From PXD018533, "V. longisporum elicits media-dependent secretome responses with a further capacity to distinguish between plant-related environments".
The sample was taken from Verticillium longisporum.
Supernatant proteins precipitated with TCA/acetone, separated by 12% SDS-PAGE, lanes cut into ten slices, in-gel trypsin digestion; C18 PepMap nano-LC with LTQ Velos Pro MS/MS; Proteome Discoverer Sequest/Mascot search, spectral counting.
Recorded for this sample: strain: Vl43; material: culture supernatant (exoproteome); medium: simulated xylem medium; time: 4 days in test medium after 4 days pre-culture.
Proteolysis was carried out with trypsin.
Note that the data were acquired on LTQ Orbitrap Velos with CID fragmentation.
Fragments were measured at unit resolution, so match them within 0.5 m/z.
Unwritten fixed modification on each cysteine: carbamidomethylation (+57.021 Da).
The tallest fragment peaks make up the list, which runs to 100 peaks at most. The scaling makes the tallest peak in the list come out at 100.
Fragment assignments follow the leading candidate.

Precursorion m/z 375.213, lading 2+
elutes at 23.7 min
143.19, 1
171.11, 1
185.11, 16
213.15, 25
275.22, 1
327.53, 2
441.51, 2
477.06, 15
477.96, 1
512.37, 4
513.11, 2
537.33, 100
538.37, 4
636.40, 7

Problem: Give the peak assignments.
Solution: {"275.22": "y3", "537.33": "y5", "636.40": "y6", "213.15": "b2", "185.11": "a2", "538.37": "y5 isotope"}

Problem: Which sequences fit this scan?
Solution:
1. IVFDGAK | confident

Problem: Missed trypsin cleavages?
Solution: No.

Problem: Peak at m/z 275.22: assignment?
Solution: The annotation at m/z 275.22 is y3, which stands for the last 3 residues (GAK), charge 1+.

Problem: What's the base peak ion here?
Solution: m/z 537.33: y5, the last 5 residues (FDGAK), charge 1+.

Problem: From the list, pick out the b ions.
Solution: b2.